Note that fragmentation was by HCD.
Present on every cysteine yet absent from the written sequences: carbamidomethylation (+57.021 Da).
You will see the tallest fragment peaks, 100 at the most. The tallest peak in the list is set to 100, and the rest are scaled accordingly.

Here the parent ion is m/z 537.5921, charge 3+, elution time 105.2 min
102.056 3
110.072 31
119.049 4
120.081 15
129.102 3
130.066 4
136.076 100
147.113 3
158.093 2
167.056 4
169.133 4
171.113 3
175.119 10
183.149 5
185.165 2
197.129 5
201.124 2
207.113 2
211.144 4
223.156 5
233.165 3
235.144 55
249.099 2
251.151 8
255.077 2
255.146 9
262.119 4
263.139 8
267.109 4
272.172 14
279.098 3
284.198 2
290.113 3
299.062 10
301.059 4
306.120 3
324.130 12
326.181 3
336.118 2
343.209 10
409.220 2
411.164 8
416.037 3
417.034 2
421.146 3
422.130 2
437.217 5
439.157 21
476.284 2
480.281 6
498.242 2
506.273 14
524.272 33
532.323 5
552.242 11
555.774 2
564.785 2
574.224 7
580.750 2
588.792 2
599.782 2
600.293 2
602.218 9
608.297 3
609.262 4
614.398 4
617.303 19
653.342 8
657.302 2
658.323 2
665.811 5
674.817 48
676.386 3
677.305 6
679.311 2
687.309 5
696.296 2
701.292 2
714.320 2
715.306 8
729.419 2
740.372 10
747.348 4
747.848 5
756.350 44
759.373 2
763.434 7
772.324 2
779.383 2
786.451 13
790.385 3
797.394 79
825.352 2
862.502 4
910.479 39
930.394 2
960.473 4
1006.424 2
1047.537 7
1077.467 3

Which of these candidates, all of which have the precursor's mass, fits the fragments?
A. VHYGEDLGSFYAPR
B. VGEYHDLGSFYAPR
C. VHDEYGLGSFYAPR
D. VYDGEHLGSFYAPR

D, namely VYDGEHLGSFYAPR.

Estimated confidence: confident
Peaks accounted for:
- 102.056: imm. E
- 110.072: imm. H
- 120.081: imm. F
- 136.076: imm. Y
- 158.093: y1-NH3
- 171.113: int LG
- 175.119: y1
- 223.156: int HL-CO
- 235.144: a2
- 249.099: int EH-H2O
- 251.151: int HL
- 255.146: y2-NH3
- 263.139: b2
- 267.109: int EH
- 272.172: y2
- 279.098: int YD
- 306.120: int GEH-H2O
- 324.130: int GEH
- 326.181: y3-NH3
- 336.118: int YDG
- 343.209: y3
- 437.217: int GEHL
- 439.157: int DGEH
- 506.273: y4
- 524.272: y9²⁺
- 588.792: y10²⁺
- 608.297: y11-H2O²⁺
- 617.303: y11²⁺
- 653.342: y5
- 665.811: y12-H2O²⁺
- 674.817: y12²⁺
- 701.292: b6
- 740.372: y6
- 747.348: y13-H2O²⁺
- 747.848: y13-H2O²⁺ isotope
- 756.350: y13²⁺
- 779.383: y7-H2O
- 797.394: y7
- 910.479: y8
- 1047.537: y9